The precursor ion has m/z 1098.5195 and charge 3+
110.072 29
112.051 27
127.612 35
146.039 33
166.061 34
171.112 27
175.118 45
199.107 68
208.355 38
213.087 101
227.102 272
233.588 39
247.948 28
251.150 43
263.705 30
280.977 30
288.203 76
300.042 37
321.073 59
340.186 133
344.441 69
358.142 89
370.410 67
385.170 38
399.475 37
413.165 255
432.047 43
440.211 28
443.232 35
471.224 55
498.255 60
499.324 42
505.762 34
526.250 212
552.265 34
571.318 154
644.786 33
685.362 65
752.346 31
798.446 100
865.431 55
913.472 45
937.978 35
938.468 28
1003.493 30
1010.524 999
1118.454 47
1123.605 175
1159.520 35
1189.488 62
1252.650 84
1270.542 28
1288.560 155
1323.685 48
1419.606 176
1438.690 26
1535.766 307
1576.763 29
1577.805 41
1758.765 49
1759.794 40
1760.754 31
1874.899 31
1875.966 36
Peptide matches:
* IHTSAC[Glutathione]TVAVMPELPDAELPDINPADLR, 80%
* other, 20%
Observed mass: 3292.537 Da
Peak assignments:
imm H 110.072
internal VA 171.112
y1 175.118
internal PE-CO 199.107
internal PD 213.087
internal PE 227.102
b2 251.150
y2 288.203
internal PEL 340.186
internal MPE 358.142
internal PDAE 413.165
internal PDIN 440.211
internal MPEL 471.224
y9(2+) 505.762
internal PDAEL 526.250
internal PELPD 552.265
y5 571.318
b10(2+) 644.786
y6 685.362
y7 798.446
y8 913.472
y17(2+) 937.978
y18(2+) 1003.493
y9 1010.524
b8 1118.454
y10 1123.605
b9 1189.488
y11 1252.650
b10-H2O 1270.542
b10 1288.560
y12 1323.685
b11 1419.606
y14 1535.766
b14 1758.765

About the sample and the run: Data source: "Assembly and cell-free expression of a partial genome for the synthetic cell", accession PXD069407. Sample details: material: cell-free expression reaction (PURE system); time: 16 h at 37 °C; extract: tryptic digest. Digestion protease: trypsin. Acquired on Q Exactive.